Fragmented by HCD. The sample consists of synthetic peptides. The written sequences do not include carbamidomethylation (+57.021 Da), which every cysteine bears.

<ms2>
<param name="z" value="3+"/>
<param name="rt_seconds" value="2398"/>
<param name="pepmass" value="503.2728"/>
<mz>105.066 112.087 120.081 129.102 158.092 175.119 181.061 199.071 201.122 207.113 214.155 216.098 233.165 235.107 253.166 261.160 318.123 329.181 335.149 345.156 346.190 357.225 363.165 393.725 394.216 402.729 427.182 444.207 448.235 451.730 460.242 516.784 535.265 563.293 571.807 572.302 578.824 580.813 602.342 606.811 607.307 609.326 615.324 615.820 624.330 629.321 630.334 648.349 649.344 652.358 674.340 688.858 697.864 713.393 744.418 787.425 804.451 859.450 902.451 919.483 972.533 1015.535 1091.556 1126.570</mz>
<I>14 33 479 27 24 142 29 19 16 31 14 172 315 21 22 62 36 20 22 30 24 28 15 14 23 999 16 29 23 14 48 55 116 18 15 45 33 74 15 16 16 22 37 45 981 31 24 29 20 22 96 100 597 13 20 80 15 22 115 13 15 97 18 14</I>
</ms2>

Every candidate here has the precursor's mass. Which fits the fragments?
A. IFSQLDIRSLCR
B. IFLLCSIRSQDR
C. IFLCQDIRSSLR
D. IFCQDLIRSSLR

Chosen: A (IFSQLDIRSLCR). b and y ions with a match: 14 for A, 4 for B, 4 for C and 4 for D.

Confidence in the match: 0.99
Ion assignments: Imm-R-NH3 = 112.087, Imm-F = 120.081, y1-NH3 = 158.092, y1 = 175.119, int(SL) = 201.122, int(FS-CO) = 207.113, int(SQ) = 216.098, a2 = 233.165, int(FS) = 235.107, b2 = 261.160, y2-NH3 = 318.123, int(SQL) = 329.181, y2 = 335.149, int(FSQ-H2O) = 345.156, y5²⁺ = 346.190, int(IRS) = 357.225, int(FSQ) = 363.165, y6-H2O²⁺ = 393.725, y6-NH3²⁺ = 394.216, y6²⁺ = 402.729, int(SQLD) = 444.207, y3 = 448.235, y7-NH3²⁺ = 451.730, y7²⁺ = 460.242, y8²⁺ = 516.784, y4 = 535.265, y9-H2O²⁺ = 571.807, b5-NH3 = 572.302, b10-NH3²⁺ = 578.824, y9²⁺ = 580.813, y10-H2O²⁺ = 615.324, y10-NH3²⁺ = 615.820, y10²⁺ = 624.330, y5-NH3 = 674.340, y11-H2O²⁺ = 688.858, y11²⁺ = 697.864, y6-NH3 = 787.425, y6 = 804.451, y7-NH3 = 902.451, y7 = 919.483, y8-NH3 = 1015.535